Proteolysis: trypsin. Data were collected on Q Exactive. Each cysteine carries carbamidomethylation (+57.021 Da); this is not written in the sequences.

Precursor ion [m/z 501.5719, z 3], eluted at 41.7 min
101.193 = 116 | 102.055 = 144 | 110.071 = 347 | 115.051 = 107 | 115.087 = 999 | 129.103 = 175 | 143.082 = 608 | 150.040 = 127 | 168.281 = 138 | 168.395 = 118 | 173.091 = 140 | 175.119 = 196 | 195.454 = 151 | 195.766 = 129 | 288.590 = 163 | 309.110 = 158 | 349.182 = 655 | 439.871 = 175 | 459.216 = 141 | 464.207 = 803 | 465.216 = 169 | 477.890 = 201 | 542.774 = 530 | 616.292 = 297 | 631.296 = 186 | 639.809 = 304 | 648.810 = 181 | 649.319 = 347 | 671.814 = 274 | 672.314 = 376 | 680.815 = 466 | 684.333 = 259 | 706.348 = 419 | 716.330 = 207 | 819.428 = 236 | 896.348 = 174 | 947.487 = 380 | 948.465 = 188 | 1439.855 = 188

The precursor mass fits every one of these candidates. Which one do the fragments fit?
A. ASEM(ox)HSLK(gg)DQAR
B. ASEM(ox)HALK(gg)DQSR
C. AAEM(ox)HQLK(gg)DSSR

The answer is C, AAEM(ox)HQLK(gg)DSSR. Ion matches (b and y): 2 for A, 2 for B and 11 for C.

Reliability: 99%
Peak labels:
115.087 a2
464.207 y4
349.182 y3
143.082 b2
542.774 y8²⁺
680.815 y10²⁺
706.348 y5
947.487 y7
672.314 y10-NH3²⁺
110.071 imm H
616.292 y9²⁺
671.814 y10-H2O²⁺
684.333 y11-CH4SO²⁺
819.428 y6
716.330 y11²⁺
477.890 y11³⁺
175.119 y1
102.055 imm E